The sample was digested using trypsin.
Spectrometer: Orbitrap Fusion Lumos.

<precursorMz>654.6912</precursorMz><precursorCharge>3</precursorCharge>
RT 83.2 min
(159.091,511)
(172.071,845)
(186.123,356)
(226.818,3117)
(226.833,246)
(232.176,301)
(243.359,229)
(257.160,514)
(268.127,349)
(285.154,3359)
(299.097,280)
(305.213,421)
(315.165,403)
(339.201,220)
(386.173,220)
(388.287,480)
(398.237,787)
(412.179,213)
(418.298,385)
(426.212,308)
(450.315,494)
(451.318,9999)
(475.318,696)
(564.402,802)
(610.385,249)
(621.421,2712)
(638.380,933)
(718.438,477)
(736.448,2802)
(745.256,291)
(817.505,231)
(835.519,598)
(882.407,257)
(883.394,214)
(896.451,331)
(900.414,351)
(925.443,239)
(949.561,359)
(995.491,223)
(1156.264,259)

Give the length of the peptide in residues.
15 amino acid residues.

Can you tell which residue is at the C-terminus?
K, that is, lysine.

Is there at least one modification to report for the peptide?
Yes, it carries a TMTpro tag on K15.

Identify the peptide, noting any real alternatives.
NGLLWDNSLNVDGIK[+304.2071], 0.99

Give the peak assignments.
451.318 -> y1, 285.154 -> b3, 736.448 -> y4, 621.421 -> y3, 172.071 -> b2, 564.402 -> y2, 398.237 -> b4, 835.519 -> y5, 257.160 -> a3, 159.091 -> imm(W), 718.438 -> y4-H2O, 305.213 -> whole tag, 315.165 -> int(NSL), 949.561 -> y6, 900.414 -> b8, 268.127 -> b3-NH3, 882.407 -> b8-H2O, 817.505 -> y5-H2O, 995.491 -> b9-H2O, 883.394 -> b8-NH3

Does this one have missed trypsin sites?
Zero.

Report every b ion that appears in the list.
b2, b3, b4 and b8.

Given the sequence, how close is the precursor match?
Theory gives m/z 654.6920; the error is then -1.3 ppm.

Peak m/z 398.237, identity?
Ion: b4. m/z: 398.237. Corresponds to the first 4 residues (NGLL), charge 1+.